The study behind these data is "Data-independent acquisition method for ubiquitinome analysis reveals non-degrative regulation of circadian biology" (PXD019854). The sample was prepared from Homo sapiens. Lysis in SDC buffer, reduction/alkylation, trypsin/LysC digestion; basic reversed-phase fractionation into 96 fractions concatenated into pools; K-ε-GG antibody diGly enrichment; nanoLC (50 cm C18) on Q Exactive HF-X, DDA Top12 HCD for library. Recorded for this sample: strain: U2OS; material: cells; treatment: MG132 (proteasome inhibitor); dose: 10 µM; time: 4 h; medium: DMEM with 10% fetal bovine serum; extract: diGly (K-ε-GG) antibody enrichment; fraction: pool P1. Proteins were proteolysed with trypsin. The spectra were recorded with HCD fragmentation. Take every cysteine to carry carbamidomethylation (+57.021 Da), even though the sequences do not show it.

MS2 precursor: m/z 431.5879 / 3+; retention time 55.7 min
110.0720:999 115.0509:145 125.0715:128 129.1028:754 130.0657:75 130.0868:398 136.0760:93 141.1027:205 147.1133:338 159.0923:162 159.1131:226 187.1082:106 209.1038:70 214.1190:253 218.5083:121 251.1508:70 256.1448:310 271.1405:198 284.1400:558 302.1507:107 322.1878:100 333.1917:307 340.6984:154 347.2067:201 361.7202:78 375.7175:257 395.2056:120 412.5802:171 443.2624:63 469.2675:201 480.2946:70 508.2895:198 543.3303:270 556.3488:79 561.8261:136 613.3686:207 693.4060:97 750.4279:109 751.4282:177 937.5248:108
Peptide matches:
1. LK(gg)SVAHLPWK | 0.99
Molecular formula: C61H97N17O14
Monoisotopic mass: 1291.7401 Da
Bonds covered: 7 of 9
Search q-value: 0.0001
Source protein: Lipid scramblase CLPTM1L (CLPTM1L, Q96KA5)
Residues: 458-467
Species: Homo sapiens
Measured neutral mass: 1291.742 Da
Residues the ladder does not order: L1-K2, L7-P8
Interpreted peaks:
110.0720,imm(H)
129.1028,y1-H2O
130.0868,y1-NH3
147.1133,y1
159.0923,imm(W)
159.1131,internal SV-CO
187.1082,internal SV
209.1038,internal AH
251.1508,internal HL
256.1448,internal PW-CO
284.1400,internal PW
322.1878,internal AHL
333.1917,y2
340.6984,y5^2
375.7175,b6^2
395.2056,internal SVAH
443.2624,b3
469.2675,y8^2
543.3303,y4
613.3686,b5
750.4279,b6
751.4282,y6
937.5248,y8